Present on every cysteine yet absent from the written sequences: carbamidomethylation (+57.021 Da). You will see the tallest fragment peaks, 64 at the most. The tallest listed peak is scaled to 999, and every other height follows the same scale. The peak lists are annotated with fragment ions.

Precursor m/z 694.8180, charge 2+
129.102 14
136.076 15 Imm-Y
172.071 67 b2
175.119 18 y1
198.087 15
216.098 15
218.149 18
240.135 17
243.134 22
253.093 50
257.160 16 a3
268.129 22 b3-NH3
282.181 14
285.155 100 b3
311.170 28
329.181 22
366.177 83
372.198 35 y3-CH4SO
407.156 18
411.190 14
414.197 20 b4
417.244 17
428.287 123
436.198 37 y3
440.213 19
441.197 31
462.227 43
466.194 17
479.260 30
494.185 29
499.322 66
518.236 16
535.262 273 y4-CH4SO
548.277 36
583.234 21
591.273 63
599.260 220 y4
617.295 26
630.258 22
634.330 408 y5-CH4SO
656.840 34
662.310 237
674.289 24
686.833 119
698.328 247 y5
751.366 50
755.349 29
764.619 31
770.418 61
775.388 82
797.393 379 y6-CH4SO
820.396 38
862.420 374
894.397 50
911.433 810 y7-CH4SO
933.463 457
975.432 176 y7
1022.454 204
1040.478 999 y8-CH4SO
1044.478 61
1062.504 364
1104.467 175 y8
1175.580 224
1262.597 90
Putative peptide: NGLENYVYNM(+15.99)R
Conf.: 0.99
Other possibilities: none found
Chemical formula: C59H89N17O20S
Calculated mass: 1387.6190 Da
Mass error: +1.7 ppm
Intensity explained: 54%
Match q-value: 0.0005
Precursor neutral mass: 1387.621 Da
Residues whose order the peaks leave open: N1-G2, N5-Y6, N9-M10

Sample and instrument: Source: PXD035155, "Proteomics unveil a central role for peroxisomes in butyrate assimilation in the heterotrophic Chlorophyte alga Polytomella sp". Material from Polytomella sp. SAG 198.80 was analysed. Total cell proteins stacked in 12% SDS-PAGE, in-gel trypsin digestion; nanoLC-MS/MS on Ultimate 3000 RSLCnano with C18 column (80 min gradient) and Q Exactive HF; label-free MS1 quantification. Experimental condition: strain: SAG 198.80; material: cells; medium: HAP medium with acetate (1 gC/L); time: exponential growth phase. Digestion: trypsin. The instrument in this experiment was Q Exactive HF.